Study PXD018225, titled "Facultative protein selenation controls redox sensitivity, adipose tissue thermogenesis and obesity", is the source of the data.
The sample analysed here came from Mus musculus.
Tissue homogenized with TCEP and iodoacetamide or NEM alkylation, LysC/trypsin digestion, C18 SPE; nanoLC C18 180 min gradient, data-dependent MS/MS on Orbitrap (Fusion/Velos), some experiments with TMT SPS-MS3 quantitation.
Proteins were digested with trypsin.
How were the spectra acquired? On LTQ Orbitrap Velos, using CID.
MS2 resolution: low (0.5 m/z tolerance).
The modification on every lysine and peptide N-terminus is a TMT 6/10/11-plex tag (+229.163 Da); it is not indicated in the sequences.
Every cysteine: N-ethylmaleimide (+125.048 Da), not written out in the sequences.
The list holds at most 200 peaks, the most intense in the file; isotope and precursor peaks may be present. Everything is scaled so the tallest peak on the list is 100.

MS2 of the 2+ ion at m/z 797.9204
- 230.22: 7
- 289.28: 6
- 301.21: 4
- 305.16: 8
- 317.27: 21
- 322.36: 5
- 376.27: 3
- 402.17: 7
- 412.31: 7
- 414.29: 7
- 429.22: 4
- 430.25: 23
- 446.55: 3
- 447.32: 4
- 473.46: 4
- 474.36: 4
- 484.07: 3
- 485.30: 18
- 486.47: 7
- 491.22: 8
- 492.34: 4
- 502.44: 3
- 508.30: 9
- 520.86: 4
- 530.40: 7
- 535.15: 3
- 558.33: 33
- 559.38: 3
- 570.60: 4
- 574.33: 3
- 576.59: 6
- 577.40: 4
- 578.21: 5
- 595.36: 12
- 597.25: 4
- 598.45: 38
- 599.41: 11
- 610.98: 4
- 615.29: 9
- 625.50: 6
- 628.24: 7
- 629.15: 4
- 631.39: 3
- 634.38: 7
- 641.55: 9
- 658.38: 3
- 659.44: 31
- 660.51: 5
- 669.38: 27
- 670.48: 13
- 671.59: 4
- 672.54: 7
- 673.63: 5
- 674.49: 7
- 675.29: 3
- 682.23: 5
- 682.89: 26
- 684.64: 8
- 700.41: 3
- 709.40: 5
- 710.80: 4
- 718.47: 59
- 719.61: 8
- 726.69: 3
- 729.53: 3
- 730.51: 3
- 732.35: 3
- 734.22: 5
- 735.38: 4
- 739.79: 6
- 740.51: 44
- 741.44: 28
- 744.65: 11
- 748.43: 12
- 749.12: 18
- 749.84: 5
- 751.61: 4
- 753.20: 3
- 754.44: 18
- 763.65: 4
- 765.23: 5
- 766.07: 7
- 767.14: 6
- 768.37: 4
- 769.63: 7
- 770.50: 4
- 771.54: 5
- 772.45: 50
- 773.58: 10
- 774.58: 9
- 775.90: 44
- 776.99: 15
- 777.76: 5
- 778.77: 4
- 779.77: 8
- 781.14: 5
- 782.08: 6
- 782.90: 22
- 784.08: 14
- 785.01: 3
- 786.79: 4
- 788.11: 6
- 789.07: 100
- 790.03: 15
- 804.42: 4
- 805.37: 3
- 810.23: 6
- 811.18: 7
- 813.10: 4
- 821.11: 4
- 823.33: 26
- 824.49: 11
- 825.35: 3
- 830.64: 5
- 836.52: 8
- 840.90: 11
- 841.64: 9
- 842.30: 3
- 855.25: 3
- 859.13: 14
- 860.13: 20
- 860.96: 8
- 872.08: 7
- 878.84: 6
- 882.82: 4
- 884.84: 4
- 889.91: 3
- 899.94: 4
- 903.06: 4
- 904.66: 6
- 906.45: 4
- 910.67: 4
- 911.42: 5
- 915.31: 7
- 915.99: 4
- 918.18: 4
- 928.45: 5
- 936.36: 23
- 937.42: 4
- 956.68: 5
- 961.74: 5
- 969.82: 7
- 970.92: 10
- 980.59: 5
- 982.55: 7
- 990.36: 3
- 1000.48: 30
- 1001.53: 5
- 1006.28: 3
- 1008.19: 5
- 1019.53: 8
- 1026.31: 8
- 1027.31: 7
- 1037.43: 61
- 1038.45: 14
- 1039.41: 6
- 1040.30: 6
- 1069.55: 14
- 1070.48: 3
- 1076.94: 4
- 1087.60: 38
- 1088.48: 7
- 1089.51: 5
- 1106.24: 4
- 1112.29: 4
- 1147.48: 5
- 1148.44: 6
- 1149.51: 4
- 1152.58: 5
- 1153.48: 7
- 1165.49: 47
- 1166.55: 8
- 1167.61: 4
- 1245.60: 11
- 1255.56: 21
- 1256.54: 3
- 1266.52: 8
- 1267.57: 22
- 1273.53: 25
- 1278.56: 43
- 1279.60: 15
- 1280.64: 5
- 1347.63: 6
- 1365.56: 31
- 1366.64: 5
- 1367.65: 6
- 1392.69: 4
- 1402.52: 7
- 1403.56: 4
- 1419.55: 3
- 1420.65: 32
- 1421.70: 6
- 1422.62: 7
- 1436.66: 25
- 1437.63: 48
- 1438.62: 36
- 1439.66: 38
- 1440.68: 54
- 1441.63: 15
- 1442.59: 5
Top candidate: SLQTICSWFR, 0.99
Elemental formula: C70[13C]4H112N17[15N]O19S | Calculated monoisotopic mass: 1593.8176 Da | Neutral mass: 1593.826 Da | Residues whose order the peaks leave open: none
Peaks accounted for: y2-NH3 (305.16), b1 (317.27), b2 (430.25), y3-NH3 (491.22), y3 (508.30), a3 (530.40), b3 (558.33), b3+i (559.38), y4-NH3 (578.21), y4 (595.36), a4 (631.39), b4 (659.44), b4+i (660.51), b5-H2O (754.44), b5 (772.45), b5+i (773.58), prec-H2O^2 (789.07), y5 (823.33), y5+i (824.49), y6 (936.36), y6+i (937.42), b6-H2O (982.55), b6 (1000.48), b6+i (1001.53), y7 (1037.43), y7+i (1038.45), b7-H2O (1069.55), b7 (1087.60), b7+i (1088.48), y8-H2O (1147.48), y8-NH3 (1148.44), y8-NH3+i (1149.51), y8 (1165.49), y8+i (1166.55), a8 (1245.60), b8-H2O (1255.56), b8 (1273.53), y9 (1278.56), y9+i (1279.60), b9 (1420.65), b9+i (1421.70)